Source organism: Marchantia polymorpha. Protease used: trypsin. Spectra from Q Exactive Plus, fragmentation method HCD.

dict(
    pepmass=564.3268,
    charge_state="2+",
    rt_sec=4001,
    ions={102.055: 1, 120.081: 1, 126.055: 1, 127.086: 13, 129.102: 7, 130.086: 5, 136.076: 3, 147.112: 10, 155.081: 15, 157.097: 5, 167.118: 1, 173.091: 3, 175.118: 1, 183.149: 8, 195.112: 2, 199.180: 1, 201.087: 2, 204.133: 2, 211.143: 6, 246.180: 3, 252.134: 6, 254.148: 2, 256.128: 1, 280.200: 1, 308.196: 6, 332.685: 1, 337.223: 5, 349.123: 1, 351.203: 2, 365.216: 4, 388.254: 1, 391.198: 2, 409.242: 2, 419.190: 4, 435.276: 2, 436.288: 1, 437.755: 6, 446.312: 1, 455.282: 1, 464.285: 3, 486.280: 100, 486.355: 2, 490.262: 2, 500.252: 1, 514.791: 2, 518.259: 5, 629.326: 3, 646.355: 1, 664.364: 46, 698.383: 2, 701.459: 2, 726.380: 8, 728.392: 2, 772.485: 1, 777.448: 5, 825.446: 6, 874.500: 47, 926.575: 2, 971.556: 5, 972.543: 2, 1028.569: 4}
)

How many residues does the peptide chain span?
11 residues.

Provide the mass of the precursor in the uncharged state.
The m/z less the proton mass (1.00728), all multiplied by 2, is 1126.639 Da.

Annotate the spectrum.
486.280 [y9^2+], 874.500 [y8], 664.364 [y6], 155.081 [int GP], 127.086 [int GP-CO], 147.112 [y1], 183.149 [int PI-CO], 129.102 [a2], 308.196 [int PPI], 252.134 [int GPP], 211.143 [int PI], 437.755 [y8^2+], 518.259 [int PSAYV], 777.448 [y7], 130.086 [y1-NH3], 157.097 [b2], 971.556 [y9], 365.216 [int GPPI], 419.190 [int PSAY], 1028.569 [y10], 246.180 [y2], 629.326 [int PIPSAY], 464.285 [b5], 136.076 [immonium Y], 254.148 [b3], 195.112 [int PP], 409.242 [y3], 514.791 [y10^2+], 351.203 [b4], 646.355 [y6-H2O], 332.685 [y6^2+], 256.128 [int PSA], 436.288 [a5], 167.118 [int PP-CO]

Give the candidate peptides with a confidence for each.
#1 VGPPIPSAYVK [firm]